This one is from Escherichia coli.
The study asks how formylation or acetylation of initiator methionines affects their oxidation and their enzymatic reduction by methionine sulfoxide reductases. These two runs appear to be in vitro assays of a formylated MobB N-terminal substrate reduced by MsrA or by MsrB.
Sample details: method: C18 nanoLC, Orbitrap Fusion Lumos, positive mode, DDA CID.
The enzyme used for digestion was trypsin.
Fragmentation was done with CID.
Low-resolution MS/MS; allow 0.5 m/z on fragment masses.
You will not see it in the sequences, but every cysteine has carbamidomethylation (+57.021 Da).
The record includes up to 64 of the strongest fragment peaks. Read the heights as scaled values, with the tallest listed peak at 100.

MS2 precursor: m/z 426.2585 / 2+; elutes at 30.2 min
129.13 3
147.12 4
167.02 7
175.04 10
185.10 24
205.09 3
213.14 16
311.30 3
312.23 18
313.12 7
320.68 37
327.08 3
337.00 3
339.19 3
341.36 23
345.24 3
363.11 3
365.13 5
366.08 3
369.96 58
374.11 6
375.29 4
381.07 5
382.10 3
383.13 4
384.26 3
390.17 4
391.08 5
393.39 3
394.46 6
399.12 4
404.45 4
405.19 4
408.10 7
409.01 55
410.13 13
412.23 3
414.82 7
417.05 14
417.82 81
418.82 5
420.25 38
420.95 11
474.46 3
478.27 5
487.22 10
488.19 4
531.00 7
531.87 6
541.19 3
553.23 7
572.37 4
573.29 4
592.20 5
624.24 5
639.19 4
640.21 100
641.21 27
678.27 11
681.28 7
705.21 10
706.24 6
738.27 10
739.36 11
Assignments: 147.12 is y1 | 341.36 is y6 2+ | 365.13 is b4 | 369.96 is y7 2+ | 374.11 is y3 | 417.05 is precursor-H2O 2+ | 478.27 is b5 | 487.22 is y4 | 488.19 is y4 isotope | 592.20 is b6 | 624.24 is y5 | 681.28 is y6 | 705.21 is b7 | 706.24 is b7 isotope | 738.27 is y7
Rank 1: LGGHLNIK, almost certain
Modifications: none
Molecular formula: C38H66N12O10
Monoisotopic mass: 850.5025 Da
Precursor mass error: -0.0 ppm
Protein's organism: Escherichia coli
Precursor neutral mass: 850.502 Da